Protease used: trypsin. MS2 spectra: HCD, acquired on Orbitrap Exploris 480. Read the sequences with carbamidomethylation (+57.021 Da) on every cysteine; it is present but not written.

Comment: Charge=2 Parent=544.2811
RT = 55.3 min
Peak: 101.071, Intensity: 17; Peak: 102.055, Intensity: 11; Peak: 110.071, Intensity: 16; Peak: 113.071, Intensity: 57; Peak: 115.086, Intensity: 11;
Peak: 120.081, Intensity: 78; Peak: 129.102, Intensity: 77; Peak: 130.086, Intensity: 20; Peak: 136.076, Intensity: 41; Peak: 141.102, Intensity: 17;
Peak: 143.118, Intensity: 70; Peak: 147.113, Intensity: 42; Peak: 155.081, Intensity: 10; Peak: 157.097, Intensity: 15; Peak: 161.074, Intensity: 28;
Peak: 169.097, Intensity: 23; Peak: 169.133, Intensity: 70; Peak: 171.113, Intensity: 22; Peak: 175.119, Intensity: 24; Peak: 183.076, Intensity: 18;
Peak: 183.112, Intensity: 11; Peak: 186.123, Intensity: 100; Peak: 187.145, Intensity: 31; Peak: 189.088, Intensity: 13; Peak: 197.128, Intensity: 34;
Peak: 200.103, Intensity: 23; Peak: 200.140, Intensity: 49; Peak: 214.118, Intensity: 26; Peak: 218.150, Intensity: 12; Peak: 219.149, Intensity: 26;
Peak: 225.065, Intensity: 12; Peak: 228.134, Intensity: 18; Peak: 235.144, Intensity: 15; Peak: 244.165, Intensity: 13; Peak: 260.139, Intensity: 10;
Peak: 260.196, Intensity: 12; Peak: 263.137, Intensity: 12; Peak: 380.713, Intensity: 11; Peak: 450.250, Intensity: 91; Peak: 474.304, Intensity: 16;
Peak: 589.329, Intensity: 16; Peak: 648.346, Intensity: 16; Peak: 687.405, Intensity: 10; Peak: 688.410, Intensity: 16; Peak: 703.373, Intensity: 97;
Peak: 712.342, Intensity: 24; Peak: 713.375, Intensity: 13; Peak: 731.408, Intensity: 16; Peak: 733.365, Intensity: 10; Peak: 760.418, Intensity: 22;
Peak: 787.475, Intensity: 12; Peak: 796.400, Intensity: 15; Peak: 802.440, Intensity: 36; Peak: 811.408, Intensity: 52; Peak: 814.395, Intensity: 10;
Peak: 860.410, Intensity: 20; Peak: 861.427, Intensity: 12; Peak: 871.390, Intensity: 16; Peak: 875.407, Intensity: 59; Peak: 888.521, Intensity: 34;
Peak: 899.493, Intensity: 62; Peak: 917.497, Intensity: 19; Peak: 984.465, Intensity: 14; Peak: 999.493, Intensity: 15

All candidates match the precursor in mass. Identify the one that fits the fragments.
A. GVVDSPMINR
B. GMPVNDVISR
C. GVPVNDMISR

Candidate B. Matched b and y ions stand at 2 for A, 7 for B and 2 for C.

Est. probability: 99%
Fragment assignments: a2 161.074, y1 175.119, y8^2 450.250, y4 474.304, y5 589.329, y6 703.373, y7 802.440, y8 899.493